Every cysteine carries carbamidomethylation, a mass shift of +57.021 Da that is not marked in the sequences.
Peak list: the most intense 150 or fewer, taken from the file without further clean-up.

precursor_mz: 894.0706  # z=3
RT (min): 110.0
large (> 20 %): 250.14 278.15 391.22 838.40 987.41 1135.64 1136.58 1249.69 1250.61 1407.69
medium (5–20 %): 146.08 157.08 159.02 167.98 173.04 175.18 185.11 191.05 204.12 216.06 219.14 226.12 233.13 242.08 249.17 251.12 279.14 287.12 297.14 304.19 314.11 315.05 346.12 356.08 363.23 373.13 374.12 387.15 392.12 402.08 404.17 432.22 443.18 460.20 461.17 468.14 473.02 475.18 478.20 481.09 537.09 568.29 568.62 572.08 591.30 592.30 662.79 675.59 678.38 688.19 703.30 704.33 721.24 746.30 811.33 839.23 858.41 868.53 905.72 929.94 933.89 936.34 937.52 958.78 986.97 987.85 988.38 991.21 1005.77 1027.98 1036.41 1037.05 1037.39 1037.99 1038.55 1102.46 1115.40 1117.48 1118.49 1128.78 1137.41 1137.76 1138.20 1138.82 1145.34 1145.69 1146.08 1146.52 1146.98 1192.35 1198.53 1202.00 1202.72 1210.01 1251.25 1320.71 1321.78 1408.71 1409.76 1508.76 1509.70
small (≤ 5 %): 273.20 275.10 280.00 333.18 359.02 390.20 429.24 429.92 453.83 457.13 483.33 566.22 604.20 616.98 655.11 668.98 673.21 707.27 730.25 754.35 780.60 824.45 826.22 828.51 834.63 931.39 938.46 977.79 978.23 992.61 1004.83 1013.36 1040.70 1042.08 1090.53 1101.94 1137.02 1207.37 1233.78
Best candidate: NYLSMVGSCCTSANPTVCFVKER (prob. 0.99)
Modified residues: only the fixed ones; Monoisotopic mass: 2679.1913 Da; Share of listed intensity explained: 50%; Neutral mass: 2679.190 Da; Order not fixed by the main ion series: N1-Y2, M5-V6, S8-C10, F19-V20
Annotated peaks:
y1	175.18
y2	304.19
y3	432.22
y5	678.38
y6	838.40
y7	937.52
y8	1038.55
y9	1135.64
y10	1249.69
y11	1320.71
y12	1407.69
y12++	704.33
y13	1508.76
y16++	958.78
y17++	987.41
y19++	1102.46
y20++	1145.69
y21++	1202.00
b2	278.15
b3	391.22
b4	478.20
y1-H2O	157.08
y2-NH3	287.12
b3-H2O	373.13
b4-H2O	460.20
b5-H2O	591.30
b5-NH3	592.30
a2	250.14
a3	363.23
b3 13C	392.12
b4-H2O 13C	461.17
y6 13C	839.23
y7 13C	938.46
y9 13C	1136.58
y10 13C	1250.61
y11 13C	1321.78
y12 13C	1408.71
y13 13C	1509.70

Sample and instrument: The sample material stems from Mus musculus. Proteins were subjected to digestion with trypsin. Fragment m/z values are accurate only to about 0.5.